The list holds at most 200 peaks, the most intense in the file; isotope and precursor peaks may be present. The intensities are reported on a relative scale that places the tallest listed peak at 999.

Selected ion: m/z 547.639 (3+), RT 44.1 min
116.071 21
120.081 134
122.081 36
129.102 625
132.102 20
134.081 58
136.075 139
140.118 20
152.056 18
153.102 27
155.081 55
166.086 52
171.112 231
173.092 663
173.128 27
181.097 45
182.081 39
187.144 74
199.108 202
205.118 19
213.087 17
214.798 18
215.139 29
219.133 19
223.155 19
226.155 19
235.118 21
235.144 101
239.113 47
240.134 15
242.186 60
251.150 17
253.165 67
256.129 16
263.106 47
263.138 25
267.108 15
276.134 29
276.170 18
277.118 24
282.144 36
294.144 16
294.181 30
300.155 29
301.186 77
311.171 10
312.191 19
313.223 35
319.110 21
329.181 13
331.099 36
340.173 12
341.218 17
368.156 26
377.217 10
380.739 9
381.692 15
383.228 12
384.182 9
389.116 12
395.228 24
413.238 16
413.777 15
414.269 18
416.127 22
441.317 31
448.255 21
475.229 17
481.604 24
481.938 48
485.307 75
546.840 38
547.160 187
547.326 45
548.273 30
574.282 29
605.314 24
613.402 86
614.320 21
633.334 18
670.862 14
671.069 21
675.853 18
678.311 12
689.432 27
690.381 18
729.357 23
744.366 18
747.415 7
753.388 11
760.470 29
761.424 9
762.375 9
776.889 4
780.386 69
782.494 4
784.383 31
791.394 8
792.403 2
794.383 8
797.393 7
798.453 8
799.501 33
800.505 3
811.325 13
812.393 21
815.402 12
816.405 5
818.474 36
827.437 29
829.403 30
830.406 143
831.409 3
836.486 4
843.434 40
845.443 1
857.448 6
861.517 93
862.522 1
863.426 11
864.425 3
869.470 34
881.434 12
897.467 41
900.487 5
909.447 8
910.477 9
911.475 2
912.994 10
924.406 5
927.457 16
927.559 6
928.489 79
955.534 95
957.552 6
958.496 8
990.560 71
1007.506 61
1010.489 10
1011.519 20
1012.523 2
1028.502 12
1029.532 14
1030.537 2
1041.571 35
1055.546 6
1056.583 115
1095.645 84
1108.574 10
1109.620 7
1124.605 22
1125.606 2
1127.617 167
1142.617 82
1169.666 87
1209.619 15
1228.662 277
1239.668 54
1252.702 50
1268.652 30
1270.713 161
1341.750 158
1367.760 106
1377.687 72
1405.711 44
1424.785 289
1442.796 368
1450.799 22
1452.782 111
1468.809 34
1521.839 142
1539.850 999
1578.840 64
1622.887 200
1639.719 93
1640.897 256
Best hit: TPTLTHETFKALKPG 0.99
PTMs: none
Calculated monoisotopic mass: 1639.8934 Da
Matched intensity: 54%
Protein: Ectonucleoside triphosphate diphosphohydrolase 6 (ENTPD6, O75354)
Position in protein: 127-141
Protein's organism: Homo sapiens
Precursor neutral mass: 1639.895 Da
Fragment annotation:
* 1539.850 = y14
* 173.092 = y2
* 1442.796 = y13
* 1424.785 = y13-H2O
* 1228.662 = y11
* 1640.897 = p
* 171.112 = a2
* 199.108 = b2
* 1127.617 = y10
* 1341.750 = y12
* 1521.839 = y14-H2O
* 120.081 = Imm-F
* 861.517 = y8
* 613.402 = y6
* 301.186 = y3
* 485.307 = y5
* 187.144 = int. TL-CO
* 990.560 = y9
* 780.386 = b7
* 242.186 = int. LK
* 155.081 = y2-H2O
* 239.113 = int. TH
* 181.097 = b2-H2O
* 282.144 = b3-H2O
* 313.223 = int. KAL
* 1468.809 = b13
* 441.317 = int. KALK
* 294.181 = int. PTL-H2O
* 300.155 = b3
* 215.139 = int. TL
* 760.470 = y7
* 368.156 = int. THE
* 395.228 = b4-H2O
* 481.604 = y13^3
* 605.314 = b11-H2O^2
* 1450.799 = b13-H2O
* 448.255 = int. TFKA
* 614.320 = b11^2
* 226.155 = int. KP
* 312.191 = int. PTL
* 414.269 = y4
* 633.334 = b6-H2O
* 276.170 = int. FK
* 413.238 = b4
* 267.108 = int. HE
* 381.692 = b7-H2O^2
* 1209.619 = b11-H2O
* 670.862 = b12^2
* 1028.502 = b9
* 881.434 = b8
* 863.426 = b8-H2O
* 377.217 = int. TFK
* 1010.489 = b9-H2O
* 762.375 = b7-H2O
* 761.424 = y14-H2O^2
* 380.739 = y7^2
* 864.425 = b8-H2O iso1
* 862.522 = y8 iso1

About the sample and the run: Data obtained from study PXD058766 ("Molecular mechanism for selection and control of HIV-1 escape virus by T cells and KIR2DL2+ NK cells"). Species listed for the study: Homo sapiens and Human immunodeficiency virus 1. The study examines how HLA-C*12:02-restricted CD8+ T cells select an HIV-1 Pol escape mutant (PolV472A) and how KIR2DL2+ NK cells recognise cells infected with it. HLA class I immunopeptidomes were profiled from CD4.221-C*12:02 cells infected with wild-type NL4-3 or the PolV472A mutant virus, each sample split into odd and even HPLC fraction pools. HLA class I-peptide complexes immunoprecipitated with W6/32 from infected cells, acid-eluted, RP-HPLC pre-fractionated into odd/even pools; nanoLC C18 60 min gradient, Q Exactive HF-X DDA, HCD. Experimental condition: strain: CD4.221-C*12:02; material: B lymphoblastoid cells; treatment: HIV-1 NL4-3 infection; genotype: virus wild type; time: 3 days post infection; extract: HLA class I peptides (W6/32 immunoprecipitation); fraction: odd fraction pool. No protease was added before measurement.